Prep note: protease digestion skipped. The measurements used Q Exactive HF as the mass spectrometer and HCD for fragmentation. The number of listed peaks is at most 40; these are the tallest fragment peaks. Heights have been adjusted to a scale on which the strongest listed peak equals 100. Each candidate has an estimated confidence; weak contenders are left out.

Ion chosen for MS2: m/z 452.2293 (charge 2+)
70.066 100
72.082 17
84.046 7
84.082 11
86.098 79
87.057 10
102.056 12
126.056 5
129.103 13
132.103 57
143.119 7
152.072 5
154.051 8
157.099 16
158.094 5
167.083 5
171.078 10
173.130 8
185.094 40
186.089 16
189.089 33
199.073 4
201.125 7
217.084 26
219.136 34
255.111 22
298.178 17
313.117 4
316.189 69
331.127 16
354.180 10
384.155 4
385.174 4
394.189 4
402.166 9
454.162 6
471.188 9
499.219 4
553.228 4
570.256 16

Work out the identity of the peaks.
132.10 [y1]; 219.14 [y2]; 316.19 [y3]; 217.08 [b2]; 331.13 [b3]; 402.17 [b4]; 201.13 [y2-H2O]; 298.18 [y3-H2O]; 199.07 [b2-H2O]; 313.12 [b3-H2O]; 384.16 [b4-H2O]; 471.19 [b5-H2O]; 570.26 [b6-H2O]; 189.09 [a2]; 157.10 [int. PS-CO]; 158.09 [int. NA-CO]; 167.08 [int. PS-H2O]; 185.09 [int. PS]; 186.09 [int. NA]; 70.07 [immonium P]; 72.08 [immonium V]; 84.05 [immonium E-H2O]; 86.10 [immonium L/I]; 87.06 [immonium N]; 102.06 [immonium E]

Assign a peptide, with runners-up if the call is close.
- SENASVPSL (prob. 99%)

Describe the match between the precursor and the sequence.
The error is +10.5 ppm relative to the theoretical m/z of 452.2245.